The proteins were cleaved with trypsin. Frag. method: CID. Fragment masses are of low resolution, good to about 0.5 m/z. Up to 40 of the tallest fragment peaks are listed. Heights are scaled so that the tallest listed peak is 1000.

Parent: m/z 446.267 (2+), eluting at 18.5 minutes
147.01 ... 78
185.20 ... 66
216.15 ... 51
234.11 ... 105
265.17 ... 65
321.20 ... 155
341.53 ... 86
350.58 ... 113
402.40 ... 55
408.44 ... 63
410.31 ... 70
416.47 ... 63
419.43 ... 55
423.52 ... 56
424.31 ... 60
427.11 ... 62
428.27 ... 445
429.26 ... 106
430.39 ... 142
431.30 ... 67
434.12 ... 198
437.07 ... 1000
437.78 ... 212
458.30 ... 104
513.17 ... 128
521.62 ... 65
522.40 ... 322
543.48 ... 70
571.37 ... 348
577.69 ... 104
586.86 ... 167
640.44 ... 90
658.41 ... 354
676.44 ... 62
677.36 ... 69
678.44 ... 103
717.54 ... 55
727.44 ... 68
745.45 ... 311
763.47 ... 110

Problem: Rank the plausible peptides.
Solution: RSTILSSK, probability 99%

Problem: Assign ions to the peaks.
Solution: y1 (147.01) | y2 (234.11) | y3 (321.20) | parent-18^2 (437.07) | b4 (458.30) | a5 (543.48) | b5 (571.37) | b6-18 (640.44) | b6 (658.41) | b7-18 (727.44) | b7 (745.45)

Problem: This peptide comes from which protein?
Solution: Riboflavin synthase (ribB, A0A0H3KH68), residues 165 to 172.

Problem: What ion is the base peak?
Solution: Assignment for m/z 437.07: parent-18^2, i.e. the whole peptide after loss of water.